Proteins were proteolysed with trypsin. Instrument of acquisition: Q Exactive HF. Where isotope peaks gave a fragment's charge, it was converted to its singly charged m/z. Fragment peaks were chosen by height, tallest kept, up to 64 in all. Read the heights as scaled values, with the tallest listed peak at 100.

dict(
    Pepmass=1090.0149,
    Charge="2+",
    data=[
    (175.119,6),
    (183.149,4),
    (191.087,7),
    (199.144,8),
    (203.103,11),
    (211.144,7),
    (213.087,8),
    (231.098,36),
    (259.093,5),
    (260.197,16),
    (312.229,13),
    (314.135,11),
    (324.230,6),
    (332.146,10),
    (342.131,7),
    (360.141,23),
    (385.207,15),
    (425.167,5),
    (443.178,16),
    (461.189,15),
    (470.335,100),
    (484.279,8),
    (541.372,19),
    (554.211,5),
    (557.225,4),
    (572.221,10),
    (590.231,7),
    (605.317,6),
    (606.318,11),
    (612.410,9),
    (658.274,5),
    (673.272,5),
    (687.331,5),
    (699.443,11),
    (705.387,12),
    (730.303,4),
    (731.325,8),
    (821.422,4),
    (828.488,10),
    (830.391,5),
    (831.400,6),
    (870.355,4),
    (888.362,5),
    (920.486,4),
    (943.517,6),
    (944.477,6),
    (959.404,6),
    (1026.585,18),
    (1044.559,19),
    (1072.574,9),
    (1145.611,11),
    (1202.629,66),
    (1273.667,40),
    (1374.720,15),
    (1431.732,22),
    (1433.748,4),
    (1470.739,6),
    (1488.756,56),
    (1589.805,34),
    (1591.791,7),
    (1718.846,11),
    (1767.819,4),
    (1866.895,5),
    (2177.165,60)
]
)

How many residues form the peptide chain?
22 residues long.

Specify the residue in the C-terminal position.
Lysine, symbol K.

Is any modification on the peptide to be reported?
None.

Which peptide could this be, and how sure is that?
TETEETGGTAGTTDESAAPLLK (confident, 99%)

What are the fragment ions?
183.149 = internal-PL-CO | 203.103 = a2 | 211.144 = internal-PL | 213.087 = b2-H2O | 231.098 = b2 | 259.093 = internal-EE | 260.197 = y2 | 314.135 = b3-H2O | 324.230 = internal-PLL | 332.146 = b3 | 342.131 = internal-ETE-H2O | 360.141 = internal-ETE | 443.178 = b4-H2O | 461.189 = b4 | 470.335 = y4 | 541.372 = y5 | 572.221 = b5-H2O | 590.231 = b5 | 612.410 = y6 | 673.272 = b6-H2O | 699.443 = y7 | 828.488 = y8 | 888.362 = b9-H2O | 943.517 = y9 | 959.404 = b10-H2O | 1044.559 = y10 | 1145.611 = y11 | 1202.629 = y12 | 1273.667 = y13 | 1374.720 = y14 | 1431.732 = y15 | 1470.739 = y16-H2O | 1488.756 = y16 | 1589.805 = y17 | 1718.846 = y18

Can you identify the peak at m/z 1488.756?
m/z 1488.756 is y16: the last 16 residues (GGTAGTTDESAAPLLK), charge 1+.

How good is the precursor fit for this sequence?
The theoretical value, m/z 1090.0161, yields a relative error of -1.1 ppm.